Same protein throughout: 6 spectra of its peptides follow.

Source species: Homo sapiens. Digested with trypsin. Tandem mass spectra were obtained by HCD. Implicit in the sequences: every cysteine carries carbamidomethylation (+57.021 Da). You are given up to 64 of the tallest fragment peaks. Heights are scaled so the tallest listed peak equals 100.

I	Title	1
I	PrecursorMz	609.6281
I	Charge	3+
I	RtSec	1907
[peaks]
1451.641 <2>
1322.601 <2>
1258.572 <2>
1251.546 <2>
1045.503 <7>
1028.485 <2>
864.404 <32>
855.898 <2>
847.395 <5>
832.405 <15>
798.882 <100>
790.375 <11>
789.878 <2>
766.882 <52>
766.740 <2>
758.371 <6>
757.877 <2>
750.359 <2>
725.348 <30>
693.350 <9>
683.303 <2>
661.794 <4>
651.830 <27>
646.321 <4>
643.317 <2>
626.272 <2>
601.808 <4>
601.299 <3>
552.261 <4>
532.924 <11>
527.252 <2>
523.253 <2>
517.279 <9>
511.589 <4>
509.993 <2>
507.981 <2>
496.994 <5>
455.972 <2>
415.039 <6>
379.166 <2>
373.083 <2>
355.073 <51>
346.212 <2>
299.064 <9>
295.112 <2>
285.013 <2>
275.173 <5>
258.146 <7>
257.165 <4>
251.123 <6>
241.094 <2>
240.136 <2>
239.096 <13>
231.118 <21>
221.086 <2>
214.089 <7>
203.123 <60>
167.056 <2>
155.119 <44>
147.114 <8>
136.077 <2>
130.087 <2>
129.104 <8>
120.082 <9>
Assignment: VMFM(ox)TRPTSNEGNAQK
Estimated confidence: very high, 99%
Not ruled out: none
Assignments:
  798.882 y14^2+
  203.123 a2
  766.882 y14-64^2+
  864.404 y15^2+
  725.348 y13^2+
  651.830 y12^2+
  231.118 b2
  832.405 y15-64^2+
  790.375 y14-17^2+
  532.924 y14^3+
  120.082 immonium F
  517.279 y5
  693.350 y13-64^2+
  147.114 y1
  129.104 y1-18
  258.146 y2-17
  1045.503 y10
  847.395 y8
  275.173 y2
  646.321 y6
  552.261 int FM(ox)TR
  257.165 y2-18
  601.299 y11^2+
  295.112 int FM(ox)
  130.087 y1-17
  346.212 y3
  789.878 y14-18^2+
  643.317 y12-17^2+
  626.272 b5
  523.253 y10^2+

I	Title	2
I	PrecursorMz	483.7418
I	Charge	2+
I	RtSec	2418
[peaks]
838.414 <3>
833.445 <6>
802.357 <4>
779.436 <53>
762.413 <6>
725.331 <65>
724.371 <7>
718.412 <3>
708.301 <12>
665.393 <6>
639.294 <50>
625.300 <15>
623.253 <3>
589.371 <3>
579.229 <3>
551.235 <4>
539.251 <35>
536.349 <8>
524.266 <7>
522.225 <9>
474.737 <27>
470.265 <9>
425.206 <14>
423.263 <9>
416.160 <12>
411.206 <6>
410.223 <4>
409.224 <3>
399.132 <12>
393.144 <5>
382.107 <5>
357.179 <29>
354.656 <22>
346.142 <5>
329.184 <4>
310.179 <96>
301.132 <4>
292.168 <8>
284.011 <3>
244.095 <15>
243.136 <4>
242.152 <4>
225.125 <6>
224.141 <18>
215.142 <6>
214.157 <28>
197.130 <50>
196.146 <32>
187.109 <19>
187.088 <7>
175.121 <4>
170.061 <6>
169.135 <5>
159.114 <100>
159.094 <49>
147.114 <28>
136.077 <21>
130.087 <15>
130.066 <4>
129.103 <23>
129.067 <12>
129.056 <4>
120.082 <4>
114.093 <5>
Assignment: QIWNDYK
Estimated confidence: very high, 99%
Not ruled out: none
Assignments:
  310.179 y2
  725.331 y5
  639.294 b5-18
  159.094 immonium W
  539.251 y4
  214.157 a2
  147.114 y1
  474.737 precursor-18^2+
  129.103 y1-18
  354.656 y5-17^2+
  136.077 immonium Y
  224.141 b2-18
  130.087 y1-17
  425.206 y3
  416.160 int WND
  708.301 y5-17
  522.225 y4-17
  292.168 y2-18
  524.266 b4-18
  411.206 b3-17
  225.125 b2-17
  393.144 int NDY
  410.223 b3-18
  242.152 b2
  301.132 int WN
  802.357 b6-18
  838.414 y6

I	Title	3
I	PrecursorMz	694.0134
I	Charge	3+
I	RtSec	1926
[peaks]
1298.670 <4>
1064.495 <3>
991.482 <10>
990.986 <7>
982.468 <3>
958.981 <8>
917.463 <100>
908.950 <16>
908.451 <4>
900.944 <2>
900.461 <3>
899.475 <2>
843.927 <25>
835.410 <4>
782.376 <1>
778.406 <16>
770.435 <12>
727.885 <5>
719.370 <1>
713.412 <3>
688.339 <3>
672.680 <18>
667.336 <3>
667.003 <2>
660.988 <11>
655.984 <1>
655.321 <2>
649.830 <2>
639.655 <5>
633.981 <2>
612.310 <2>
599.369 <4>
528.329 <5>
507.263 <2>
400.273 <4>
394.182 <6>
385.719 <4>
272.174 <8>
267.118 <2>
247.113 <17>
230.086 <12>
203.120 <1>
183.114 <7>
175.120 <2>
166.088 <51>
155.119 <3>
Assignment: VM(ox)FMTRPTSNEGNAQKPR
Estimated confidence: very high, 99%
Not ruled out: none
Assignments:
  917.463 y16^2+
  843.927 y15^2+
  672.680 precursor-64^3+
  247.113 b2
  778.406 y14^2+
  908.950 y16-17^2+
  770.435 y7
  660.988 y17^3+
  991.482 y17^2+ iso1
  272.174 y2
  958.981 y17-64^2+
  990.986 y17^2+
  183.114 b2-64
  394.182 b3
  528.329 y4
  727.885 y13^2+
  385.719 y7^2+
  599.369 y5
  908.451 y16-18^2+
  835.410 y15-17^2+
  1298.670 y12
  400.273 y3
  688.339 precursor-17^3+
  713.412 y6
  982.468 y17-17^2+
  649.830 y12^2+
  175.120 y1
  507.263 y9^2+
  899.475 y8
  782.376 b6
  719.370 y13-17^2+

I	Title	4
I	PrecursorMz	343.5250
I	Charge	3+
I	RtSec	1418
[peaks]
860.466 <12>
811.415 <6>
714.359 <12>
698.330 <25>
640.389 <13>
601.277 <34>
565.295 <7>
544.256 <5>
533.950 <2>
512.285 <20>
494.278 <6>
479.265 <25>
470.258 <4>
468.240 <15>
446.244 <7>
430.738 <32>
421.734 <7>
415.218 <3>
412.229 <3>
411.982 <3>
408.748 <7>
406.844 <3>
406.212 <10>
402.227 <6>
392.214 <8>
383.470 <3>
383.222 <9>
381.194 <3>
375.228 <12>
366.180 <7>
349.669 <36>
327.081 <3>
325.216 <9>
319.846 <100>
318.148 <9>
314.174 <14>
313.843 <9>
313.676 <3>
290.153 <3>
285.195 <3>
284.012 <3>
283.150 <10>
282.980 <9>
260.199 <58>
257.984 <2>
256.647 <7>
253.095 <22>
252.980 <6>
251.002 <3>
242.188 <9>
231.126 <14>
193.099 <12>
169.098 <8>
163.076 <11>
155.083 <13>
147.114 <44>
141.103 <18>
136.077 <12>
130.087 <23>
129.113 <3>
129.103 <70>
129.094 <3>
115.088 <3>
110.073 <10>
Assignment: APGYKHDIK
Estimated confidence: very high, 99%
Not ruled out: none
Assignments:
  319.846 y8^3+
  129.103 y1-18
  260.199 y2
  147.114 y1
  430.738 y7^2+
  698.330 int PGYKHD
  479.265 y8^2+
  130.087 y1-17
  512.285 y4
  141.103 a2
  640.389 y5
  860.466 y7
  375.228 y3
  136.077 immonium Y
  110.073 immonium H
  318.148 int PGY
  242.188 y2-18
  169.098 b2
  256.647 y4^2+
  421.734 y7-18^2+
  366.180 int HDI
  446.244 int PGYK
  494.278 y4-18
  402.227 y6^2+
  544.256 int YKHD
  470.258 y8-18^2+
  381.194 int KHD

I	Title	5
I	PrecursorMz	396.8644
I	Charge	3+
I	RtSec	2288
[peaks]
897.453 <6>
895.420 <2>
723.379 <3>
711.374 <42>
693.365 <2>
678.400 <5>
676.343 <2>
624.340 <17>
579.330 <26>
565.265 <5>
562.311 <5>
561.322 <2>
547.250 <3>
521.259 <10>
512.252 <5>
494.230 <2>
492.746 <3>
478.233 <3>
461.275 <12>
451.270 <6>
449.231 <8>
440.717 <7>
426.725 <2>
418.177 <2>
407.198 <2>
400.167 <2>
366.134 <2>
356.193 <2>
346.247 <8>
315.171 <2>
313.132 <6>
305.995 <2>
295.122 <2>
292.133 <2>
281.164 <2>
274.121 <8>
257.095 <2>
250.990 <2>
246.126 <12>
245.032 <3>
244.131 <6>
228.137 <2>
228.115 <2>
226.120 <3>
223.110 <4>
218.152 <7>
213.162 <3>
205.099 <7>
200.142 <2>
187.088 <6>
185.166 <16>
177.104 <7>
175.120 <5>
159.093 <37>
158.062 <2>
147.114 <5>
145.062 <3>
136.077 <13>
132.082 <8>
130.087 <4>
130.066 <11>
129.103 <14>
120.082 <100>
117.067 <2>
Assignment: FGSWSYDKAK
Estimated confidence: very high, 99%
Not ruled out: none
Assignments:
  120.082 immonium F
  711.374 y6
  159.093 immonium W
  624.340 y5
  129.103 y1-18
  136.077 immonium Y
  461.275 y4
  521.259 y9^2+
  449.231 y7^2+
  274.121 b3-18
  346.247 y3
  177.104 a2
  218.152 y2
  440.717 y7-17^2+
  205.099 b2
  244.131 int DK
  897.453 y7
  187.088 b2-18
  147.114 y1
  512.252 y9-18^2+
  130.087 y1-17
  478.233 int YDKA
  145.062 int GS
  492.746 y8^2+
  315.171 int DKA
  693.365 y6-18
  200.142 y2-18
  366.134 int SYD
  407.198 int YDK
  292.133 b3
  117.067 int GS-28
  418.177 int GSWS
  356.193 y6^2+
  494.230 int SYDK

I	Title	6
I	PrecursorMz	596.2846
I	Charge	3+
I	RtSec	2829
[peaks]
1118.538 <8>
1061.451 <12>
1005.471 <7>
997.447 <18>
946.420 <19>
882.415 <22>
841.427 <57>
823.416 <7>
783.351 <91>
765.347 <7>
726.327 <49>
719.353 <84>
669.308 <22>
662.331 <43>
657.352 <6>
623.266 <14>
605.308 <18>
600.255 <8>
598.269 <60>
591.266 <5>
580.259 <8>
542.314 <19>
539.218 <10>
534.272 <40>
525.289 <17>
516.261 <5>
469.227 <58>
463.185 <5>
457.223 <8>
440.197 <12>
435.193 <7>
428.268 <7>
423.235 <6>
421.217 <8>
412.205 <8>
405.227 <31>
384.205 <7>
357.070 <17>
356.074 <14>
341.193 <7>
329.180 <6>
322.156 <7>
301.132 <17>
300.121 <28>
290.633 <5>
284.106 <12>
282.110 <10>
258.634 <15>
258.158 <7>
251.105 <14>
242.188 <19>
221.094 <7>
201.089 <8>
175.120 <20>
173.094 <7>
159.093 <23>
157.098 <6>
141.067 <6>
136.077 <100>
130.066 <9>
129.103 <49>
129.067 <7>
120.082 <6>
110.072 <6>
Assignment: LKWNPSDYGGAEFM(ox)R
Estimated confidence: very high, 98%
Not ruled out: none
Assignments:
  136.077 immonium Y
  783.351 y7
  719.353 y7-64
  598.269 y4
  469.227 y3
  841.427 b7
  726.327 y6
  662.331 y6-64
  534.272 y4-64
  405.227 y3-64
  300.121 int PSD
  159.093 immonium W
  882.415 y8-64
  669.308 y5
  175.120 y1
  242.188 b2
  542.314 b4
  946.420 y8
  997.447 y9-64
  605.308 y5-64
  525.289 b4-17
  301.132 int WN
  623.266 y11^2+
  1061.451 y9
  282.110 int PSD-18
  421.217 b7^2+
  1118.538 b10
  580.259 y4-18
  201.089 int AE
  823.416 b7-18
  765.347 y7-18
  428.268 b3
  129.067 int GA
  322.156 y2
  173.094 int AE-28
  258.158 y2-64
  221.094 int YG
  120.082 immonium F
  463.185 int PSDY
  591.266 y11-64^2+
  290.633 y4-18^2+

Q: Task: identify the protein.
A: Neuronal acetylcholine receptor subunit alpha-3 (CHRNA3, P32297).

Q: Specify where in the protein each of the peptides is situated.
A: QIWNDYK (89-95), LKWNPSDYGGAEFMR (96-110), FGSWSYDKAK (177-186), APGYKHDIK (212-220), VMFMTRPTSNEGNAQK (353-368), VMFMTRPTSNEGNAQKPR (353-370).

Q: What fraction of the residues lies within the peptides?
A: The peptides include 59 of the 505 residues of the protein (12%).